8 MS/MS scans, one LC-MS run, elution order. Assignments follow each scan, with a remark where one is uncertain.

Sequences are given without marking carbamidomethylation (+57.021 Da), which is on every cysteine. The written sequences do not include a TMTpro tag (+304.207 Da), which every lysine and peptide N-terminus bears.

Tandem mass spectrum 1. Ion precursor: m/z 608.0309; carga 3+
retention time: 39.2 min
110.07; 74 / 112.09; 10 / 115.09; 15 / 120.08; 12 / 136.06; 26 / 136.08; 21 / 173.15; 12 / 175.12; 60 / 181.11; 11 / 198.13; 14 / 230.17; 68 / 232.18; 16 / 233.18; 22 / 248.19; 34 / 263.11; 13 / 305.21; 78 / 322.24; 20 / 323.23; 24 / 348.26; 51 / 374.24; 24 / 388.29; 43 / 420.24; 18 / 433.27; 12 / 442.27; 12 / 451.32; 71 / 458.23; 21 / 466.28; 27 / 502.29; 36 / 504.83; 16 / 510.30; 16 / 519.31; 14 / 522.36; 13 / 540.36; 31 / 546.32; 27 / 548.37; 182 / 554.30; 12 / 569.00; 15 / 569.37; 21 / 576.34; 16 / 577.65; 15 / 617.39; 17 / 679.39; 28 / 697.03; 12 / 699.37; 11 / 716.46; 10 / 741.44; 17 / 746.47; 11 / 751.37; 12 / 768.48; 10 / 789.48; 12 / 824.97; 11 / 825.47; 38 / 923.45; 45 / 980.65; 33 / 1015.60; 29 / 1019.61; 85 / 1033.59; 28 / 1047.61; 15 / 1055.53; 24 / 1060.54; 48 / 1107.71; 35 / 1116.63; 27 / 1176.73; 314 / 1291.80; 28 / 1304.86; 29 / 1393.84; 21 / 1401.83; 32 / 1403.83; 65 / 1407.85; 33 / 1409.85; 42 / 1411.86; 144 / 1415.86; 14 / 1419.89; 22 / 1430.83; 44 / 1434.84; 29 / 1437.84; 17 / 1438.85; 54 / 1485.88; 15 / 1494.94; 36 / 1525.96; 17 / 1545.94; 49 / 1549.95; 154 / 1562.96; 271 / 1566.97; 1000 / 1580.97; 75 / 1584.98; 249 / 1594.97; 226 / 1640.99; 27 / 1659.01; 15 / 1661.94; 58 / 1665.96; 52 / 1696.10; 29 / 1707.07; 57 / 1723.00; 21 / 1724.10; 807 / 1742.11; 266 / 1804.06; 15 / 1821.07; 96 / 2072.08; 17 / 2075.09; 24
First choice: DRKVS(ph)PK
Confidence in the match: strong, 90%
Elemental formula: C59[13C]21H140N15[15N]6O23P | Monoisotopic mass: 1821.0695 Da | Bonds covered: 6 of 6
Identified fragments: 451.32 = y1, 548.37 = y2, 420.24 = b1, 576.34 = b2, 504.83 = b3^2, 1107.71 = b4, 617.39 = y3-H3PO4, 716.46 = y4-H3PO4, 1304.86 = y6-H3PO4, 1176.73 = b5-H3PO4, 980.65 = a3, 112.09 = imm R-NH3, 305.21 = whole tag

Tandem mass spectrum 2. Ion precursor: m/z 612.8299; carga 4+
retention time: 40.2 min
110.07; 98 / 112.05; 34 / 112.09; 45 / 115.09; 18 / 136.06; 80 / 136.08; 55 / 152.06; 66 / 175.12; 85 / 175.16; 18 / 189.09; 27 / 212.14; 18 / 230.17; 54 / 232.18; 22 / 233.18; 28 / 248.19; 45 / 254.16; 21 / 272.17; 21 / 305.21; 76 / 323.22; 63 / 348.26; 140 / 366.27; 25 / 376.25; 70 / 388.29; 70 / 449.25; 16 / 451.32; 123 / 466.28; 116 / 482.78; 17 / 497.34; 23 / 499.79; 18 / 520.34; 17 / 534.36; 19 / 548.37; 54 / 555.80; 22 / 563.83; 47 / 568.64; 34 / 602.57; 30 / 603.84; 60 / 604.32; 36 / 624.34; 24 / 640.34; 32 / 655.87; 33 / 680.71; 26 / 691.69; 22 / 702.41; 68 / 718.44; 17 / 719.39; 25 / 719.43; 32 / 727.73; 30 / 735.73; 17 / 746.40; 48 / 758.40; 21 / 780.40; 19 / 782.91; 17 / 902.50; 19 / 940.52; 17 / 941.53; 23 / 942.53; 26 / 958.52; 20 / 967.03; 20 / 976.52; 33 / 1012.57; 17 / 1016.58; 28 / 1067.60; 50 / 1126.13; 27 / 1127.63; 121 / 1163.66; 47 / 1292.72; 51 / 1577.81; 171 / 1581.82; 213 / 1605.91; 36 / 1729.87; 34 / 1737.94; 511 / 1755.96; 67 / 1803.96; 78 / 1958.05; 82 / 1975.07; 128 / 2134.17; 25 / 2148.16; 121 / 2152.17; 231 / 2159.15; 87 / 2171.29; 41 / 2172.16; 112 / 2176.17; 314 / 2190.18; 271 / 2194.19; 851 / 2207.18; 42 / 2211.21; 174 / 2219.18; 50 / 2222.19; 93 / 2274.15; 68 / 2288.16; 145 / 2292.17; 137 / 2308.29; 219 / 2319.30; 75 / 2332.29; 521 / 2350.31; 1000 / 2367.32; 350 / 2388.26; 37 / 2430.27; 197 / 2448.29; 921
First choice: APGSERRS(ph)PPGPGVPRPPPR
Confidence in the match: very strong, 98%
Elemental formula: C97[13C]7H172N33[15N]2O31P | Monoisotopic mass: 2447.2872 Da | Bonds covered: 8 of 19
Identified fragments: 175.12 = y1, 272.17 = y2, 466.28 = y4, 719.43 = y6, 563.83 = y11^2, 691.69 = y19^3, 376.25 = b1, 746.40 = b5, 902.50 = b6, 1729.87 = b14, 254.16 = y2-H2O, 449.25 = y4-NH3, 702.41 = y6-NH3, 1012.57 = y10-NH3, 603.84 = y12-NH3^2, 1292.72 = y13-H3PO4, 1975.07 = y19-H3PO4, 1127.63 = b8-H3PO4, 348.26 = a1, 2448.29 = parent, 112.09 = imm R-NH3, 305.21 = whole tag

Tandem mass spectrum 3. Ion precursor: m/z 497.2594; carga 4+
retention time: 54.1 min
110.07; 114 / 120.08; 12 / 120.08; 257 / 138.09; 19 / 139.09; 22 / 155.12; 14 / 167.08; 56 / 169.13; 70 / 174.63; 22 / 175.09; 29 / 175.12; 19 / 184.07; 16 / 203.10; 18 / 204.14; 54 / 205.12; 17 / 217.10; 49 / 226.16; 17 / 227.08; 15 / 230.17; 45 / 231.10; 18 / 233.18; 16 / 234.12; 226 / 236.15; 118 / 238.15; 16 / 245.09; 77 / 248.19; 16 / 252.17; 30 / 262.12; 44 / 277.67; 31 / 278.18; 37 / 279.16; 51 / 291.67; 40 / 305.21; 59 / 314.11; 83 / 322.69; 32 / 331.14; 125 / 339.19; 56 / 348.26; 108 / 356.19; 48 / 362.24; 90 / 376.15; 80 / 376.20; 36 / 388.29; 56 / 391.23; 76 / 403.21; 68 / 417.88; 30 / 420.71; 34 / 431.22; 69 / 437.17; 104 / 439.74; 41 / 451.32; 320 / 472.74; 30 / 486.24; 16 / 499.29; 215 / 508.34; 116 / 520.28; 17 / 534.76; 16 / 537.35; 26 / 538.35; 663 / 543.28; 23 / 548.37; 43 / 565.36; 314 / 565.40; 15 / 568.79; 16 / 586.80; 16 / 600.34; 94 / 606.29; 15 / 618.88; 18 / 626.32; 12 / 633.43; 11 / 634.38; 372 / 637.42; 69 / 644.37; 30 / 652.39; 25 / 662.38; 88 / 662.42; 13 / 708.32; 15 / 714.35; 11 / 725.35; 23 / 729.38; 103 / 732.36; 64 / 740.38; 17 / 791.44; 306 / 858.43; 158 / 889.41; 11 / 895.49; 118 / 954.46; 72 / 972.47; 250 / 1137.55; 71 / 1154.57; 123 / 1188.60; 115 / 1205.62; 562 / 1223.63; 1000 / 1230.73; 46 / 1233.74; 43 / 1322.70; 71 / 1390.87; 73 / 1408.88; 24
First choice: GHTEENLS(ph)PVSK
Confidence in the match: very strong, 99%
Elemental formula: C70[13C]14H139N18[15N]4O30P | Monoisotopic mass: 1985.0116 Da | Bonds covered: 10 of 11
Identified fragments: 451.32 = y1, 226.16 = y1^2, 538.35 = y2, 637.42 = y3, 362.24 = b1, 499.29 = b2, 600.34 = b3, 729.38 = b4, 858.43 = b5, 972.47 = b6, 543.28 = b7^2, 291.67 = b3-H2O^2, 356.19 = b4-H2O^2, 420.71 = b5-H2O^2, 954.46 = b6-H2O, 534.76 = b7-NH3^2, 1154.57 = b8-H3PO4, 626.32 = b9-H3PO4^2, 110.07 = imm H, 305.21 = whole tag

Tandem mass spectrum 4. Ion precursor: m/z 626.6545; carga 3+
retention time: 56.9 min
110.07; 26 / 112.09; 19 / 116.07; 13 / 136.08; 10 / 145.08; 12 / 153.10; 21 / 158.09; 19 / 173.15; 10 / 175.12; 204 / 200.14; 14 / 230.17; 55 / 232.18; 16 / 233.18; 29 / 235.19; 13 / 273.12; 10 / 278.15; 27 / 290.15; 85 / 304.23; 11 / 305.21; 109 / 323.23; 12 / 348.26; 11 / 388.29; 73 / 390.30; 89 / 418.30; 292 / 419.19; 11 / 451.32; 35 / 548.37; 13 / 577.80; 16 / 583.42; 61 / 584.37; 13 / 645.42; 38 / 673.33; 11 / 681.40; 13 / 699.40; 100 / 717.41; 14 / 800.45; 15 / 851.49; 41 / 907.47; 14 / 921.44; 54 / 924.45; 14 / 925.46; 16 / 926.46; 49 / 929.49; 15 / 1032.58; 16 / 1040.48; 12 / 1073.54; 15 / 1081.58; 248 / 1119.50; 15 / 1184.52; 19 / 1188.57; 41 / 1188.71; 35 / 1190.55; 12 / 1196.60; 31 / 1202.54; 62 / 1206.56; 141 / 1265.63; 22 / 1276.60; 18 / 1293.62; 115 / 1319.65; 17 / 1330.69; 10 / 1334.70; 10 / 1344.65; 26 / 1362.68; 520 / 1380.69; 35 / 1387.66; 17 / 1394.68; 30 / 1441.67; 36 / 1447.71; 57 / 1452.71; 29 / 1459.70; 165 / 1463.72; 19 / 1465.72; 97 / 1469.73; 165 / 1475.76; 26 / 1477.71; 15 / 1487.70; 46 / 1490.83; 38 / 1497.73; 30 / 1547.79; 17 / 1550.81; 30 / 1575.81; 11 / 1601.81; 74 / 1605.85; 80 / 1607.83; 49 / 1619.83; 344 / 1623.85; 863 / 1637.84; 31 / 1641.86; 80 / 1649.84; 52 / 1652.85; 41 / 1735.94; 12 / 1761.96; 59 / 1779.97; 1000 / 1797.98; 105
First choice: LPS(ph)DTEKEDR
Confidence in the match: very strong, 99%
Elemental formula: C64[13C]14H131N16[15N]4O30P | Monoisotopic mass: 1876.9429 Da | Bonds covered: 7 of 9
Identified fragments: 175.12 = y1, 290.15 = y2, 419.19 = y3, 851.49 = y4, 1081.58 = y6, 1196.60 = y7, 418.30 = b1, 158.09 = y1-NH3, 273.12 = y2-NH3, 1265.63 = y8-H3PO4, 1362.68 = y9-H3PO4, 584.37 = b3-H3PO4, 699.40 = b4-H3PO4, 800.45 = b5-H3PO4, 929.49 = b6-H3PO4, 681.40 = b7-H3PO4^2, 1490.83 = b8-H3PO4, 1605.85 = b9-H3PO4, 390.30 = a1, 112.09 = imm R-NH3, 305.21 = whole tag

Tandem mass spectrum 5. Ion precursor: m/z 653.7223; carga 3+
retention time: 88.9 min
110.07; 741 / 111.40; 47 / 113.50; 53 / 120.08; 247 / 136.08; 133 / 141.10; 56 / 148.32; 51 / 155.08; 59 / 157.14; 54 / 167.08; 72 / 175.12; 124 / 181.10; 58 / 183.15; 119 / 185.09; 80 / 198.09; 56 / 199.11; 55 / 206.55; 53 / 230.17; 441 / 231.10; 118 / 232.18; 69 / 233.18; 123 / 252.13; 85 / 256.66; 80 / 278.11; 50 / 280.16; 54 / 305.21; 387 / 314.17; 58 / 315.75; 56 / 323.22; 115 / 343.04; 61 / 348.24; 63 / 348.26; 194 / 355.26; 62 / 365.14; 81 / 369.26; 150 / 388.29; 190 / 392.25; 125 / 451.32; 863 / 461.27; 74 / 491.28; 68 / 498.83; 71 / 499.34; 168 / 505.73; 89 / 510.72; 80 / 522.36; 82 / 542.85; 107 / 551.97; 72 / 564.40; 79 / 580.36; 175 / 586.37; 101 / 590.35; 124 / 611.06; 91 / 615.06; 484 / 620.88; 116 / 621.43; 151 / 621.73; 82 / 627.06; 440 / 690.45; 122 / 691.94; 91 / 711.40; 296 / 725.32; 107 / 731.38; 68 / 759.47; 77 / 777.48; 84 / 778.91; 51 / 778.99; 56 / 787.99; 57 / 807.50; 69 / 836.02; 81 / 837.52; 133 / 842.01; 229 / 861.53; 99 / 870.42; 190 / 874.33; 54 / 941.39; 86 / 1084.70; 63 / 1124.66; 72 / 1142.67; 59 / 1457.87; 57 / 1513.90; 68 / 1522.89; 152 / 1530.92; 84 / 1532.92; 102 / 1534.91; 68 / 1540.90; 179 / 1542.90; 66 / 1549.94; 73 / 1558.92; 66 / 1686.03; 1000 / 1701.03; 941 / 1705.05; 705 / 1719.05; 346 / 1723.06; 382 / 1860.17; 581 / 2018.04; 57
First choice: KLFSSS(ph)GLK
Confidence in the match: strong, 95%
Elemental formula: C68[13C]21H151N14[15N]6O25P | Monoisotopic mass: 1958.1424 Da | Bonds covered: 7 of 8
Identified fragments: 451.32 = y1, 564.40 = y2, 621.43 = y3, 369.26 = b1^2, 499.34 = b3^2, 1084.70 = b4, 542.85 = b4^2, 586.37 = b5^2, 690.45 = y4-H3PO4, 777.48 = y5-H3PO4, 1124.66 = y8-H3PO4, 620.88 = b6-H3PO4^2, 120.08 = imm F, 305.21 = whole tag

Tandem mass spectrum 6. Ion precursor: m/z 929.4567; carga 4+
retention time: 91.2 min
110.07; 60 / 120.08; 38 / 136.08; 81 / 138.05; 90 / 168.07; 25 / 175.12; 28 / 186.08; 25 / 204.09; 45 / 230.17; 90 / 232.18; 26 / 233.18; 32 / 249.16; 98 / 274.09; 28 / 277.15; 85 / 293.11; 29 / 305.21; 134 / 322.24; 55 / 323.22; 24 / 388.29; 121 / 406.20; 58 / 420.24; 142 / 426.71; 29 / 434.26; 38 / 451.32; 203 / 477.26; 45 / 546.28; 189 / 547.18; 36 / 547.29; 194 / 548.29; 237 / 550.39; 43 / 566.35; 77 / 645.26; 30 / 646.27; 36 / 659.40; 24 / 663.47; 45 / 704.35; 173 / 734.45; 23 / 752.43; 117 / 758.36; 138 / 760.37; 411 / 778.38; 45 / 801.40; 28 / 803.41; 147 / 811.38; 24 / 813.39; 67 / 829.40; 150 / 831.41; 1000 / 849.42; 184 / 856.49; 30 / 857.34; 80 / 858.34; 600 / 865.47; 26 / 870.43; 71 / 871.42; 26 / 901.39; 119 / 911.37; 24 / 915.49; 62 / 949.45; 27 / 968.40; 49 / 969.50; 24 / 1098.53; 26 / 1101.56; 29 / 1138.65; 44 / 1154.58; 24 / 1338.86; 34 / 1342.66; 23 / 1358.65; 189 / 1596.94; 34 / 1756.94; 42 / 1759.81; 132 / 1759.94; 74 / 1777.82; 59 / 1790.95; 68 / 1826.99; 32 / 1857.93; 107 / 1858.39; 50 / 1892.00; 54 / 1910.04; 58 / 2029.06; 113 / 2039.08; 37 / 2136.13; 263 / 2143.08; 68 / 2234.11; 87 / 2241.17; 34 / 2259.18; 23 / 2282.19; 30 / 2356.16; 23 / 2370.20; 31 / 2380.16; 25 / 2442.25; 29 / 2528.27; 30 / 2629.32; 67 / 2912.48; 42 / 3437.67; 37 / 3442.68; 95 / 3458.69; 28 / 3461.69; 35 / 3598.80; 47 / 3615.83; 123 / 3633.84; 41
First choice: ENSS(ph)PSVTSANLDHTKPCWYWDK
Confidence in the match: moderate, 75%
Alternatives: ENS(ph)SPSVTSANLDHTKPCWYWDK (very weak, 20%)
Identified fragments for the first candidate: 451.32 = y1, 566.35 = y2, 752.43 = y3, 915.49 = y4, 1101.56 = y5, 1358.65 = y7, 1790.95 = y8, 1892.00 = y9, 2029.06 = y10, 2442.25 = y14, 434.26 = b1, 704.35 = b4-H3PO4, 801.40 = b5-H3PO4, 968.40 = b6-H2O, 2259.18 = b16-H3PO4, 110.07 = imm H, 136.08 = imm Y, 305.21 = whole tag

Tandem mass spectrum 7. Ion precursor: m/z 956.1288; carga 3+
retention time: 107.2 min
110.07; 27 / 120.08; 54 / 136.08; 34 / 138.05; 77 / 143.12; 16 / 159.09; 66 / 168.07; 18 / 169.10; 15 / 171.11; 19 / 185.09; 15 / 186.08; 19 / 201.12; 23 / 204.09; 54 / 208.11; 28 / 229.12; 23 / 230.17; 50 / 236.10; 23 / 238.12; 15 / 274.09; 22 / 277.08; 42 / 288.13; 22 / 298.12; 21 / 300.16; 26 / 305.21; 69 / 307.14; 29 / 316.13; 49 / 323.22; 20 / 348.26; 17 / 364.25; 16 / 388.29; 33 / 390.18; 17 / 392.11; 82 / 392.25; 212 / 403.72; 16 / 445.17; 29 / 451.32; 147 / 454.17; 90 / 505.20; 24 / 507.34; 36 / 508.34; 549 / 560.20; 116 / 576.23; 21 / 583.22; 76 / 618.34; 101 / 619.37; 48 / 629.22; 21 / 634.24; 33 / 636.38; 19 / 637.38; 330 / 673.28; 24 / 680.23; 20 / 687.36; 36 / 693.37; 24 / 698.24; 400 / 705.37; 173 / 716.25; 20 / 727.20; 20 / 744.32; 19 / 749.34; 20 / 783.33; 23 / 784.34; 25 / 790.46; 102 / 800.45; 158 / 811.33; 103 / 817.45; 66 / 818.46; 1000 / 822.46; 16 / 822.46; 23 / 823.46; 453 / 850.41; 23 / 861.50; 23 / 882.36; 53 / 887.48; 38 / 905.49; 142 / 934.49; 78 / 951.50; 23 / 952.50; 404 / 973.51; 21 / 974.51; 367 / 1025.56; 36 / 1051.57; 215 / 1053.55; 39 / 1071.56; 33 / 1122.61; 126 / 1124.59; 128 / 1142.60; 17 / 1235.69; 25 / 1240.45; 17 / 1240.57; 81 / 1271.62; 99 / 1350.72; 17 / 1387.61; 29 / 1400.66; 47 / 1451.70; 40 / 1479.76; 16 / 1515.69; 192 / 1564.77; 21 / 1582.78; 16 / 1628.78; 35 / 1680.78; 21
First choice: SPESLSS(ph)PAM(ox)EDLAVEWEGK
Confidence in the match: very strong, 99%
Elemental formula: C109[13C]14H195N24[15N]4O45PS | Monoisotopic mass: 2865.3641 Da | Bonds covered: 16 of 19
Identified fragments: 451.32 = y1, 508.34 = y2, 637.38 = y3, 823.46 = y4, 952.50 = y5, 1051.57 = y6, 1122.61 = y7, 1235.69 = y8, 1350.72 = y9, 1479.76 = y10, 392.25 = b1, 618.34 = b3, 705.37 = b4, 818.46 = b5, 905.49 = b6, 1240.57 = b9, 1387.61 = b10, 619.37 = y3-H2O, 403.72 = y4-NH3^2, 934.49 = y5-H2O, 687.36 = b4-H2O, 800.45 = b5-H2O, 887.48 = b6-H2O, 974.51 = b7-H3PO4, 1071.56 = b8-H3PO4, 1142.60 = b9-H3PO4, 364.25 = a1, 790.46 = a5, 143.12 = int AV-CO, 169.10 = int PA, 171.11 = int AV, 201.12 = int SL, 229.12 = int DL, 277.08 = int M(ox)E, 288.13 = int EW-CO, 298.12 = int EW-H2O, 300.16 = int DLA, 316.13 = int EW, 392.11 = int M(ox)ED, 445.17 = int EWE, 505.20 = int M(ox)EDL, 560.20 = int PAM(ox)ED, 673.28 = int PAM(ox)EDL, 159.09 = imm W, 305.21 = whole tag

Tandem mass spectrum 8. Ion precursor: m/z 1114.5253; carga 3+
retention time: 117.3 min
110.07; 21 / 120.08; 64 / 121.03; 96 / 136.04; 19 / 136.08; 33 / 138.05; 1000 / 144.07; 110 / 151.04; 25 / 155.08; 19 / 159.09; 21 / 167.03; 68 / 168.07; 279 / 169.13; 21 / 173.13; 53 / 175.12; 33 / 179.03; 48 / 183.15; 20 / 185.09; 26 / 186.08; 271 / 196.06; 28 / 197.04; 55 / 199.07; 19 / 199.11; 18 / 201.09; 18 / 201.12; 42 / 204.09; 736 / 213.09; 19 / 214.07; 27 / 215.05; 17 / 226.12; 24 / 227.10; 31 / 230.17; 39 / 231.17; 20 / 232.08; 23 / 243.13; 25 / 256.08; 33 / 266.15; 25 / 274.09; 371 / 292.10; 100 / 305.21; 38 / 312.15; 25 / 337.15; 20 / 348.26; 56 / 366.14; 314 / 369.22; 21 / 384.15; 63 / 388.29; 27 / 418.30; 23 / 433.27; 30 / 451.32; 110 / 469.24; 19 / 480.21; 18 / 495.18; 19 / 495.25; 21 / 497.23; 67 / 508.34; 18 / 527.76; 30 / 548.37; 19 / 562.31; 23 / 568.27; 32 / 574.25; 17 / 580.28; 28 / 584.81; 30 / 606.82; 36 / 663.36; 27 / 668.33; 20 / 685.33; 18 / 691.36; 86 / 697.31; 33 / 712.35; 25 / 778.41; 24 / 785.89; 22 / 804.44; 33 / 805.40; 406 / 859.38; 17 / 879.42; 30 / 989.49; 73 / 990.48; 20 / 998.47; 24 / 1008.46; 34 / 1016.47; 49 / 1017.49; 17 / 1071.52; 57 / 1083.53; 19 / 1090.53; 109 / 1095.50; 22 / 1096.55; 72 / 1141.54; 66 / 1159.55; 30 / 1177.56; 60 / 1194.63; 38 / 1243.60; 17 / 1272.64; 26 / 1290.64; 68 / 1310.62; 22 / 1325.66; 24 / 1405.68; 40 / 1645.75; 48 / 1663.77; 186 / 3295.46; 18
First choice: QEENPSTSLDSNGAALPDGNIAES(ph)LESLV
Confidence in the match: weak, 50%
Alternatives: QEENPSTSLDSNGAALPDGNIAESLES(ph)LV (weak, 40%)
Identified fragments for the first candidate: 231.17 = y2, 433.27 = b1, 562.31 = b2, 691.36 = b3, 805.40 = b4, 989.49 = b6, 1090.53 = b7, 1177.56 = b8, 1290.64 = b9, 1405.68 = b10, 1663.77 = b13, 1325.66 = y13-H3PO4, 1159.55 = b8-H2O, 1272.64 = b9-H2O, 1645.75 = b13-H2O, 663.36 = a3, 305.21 = whole tag

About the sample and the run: Organism: Rattus norvegicus. Conditions of this sample: material: hippocampus; time: aged (70 weeks old at start); extract: phosphopeptide enrichment; tmt mix: ethanol gavage and water gavage rats; fraction: 4. Digest: trypsin. MS used: Q Exactive HF.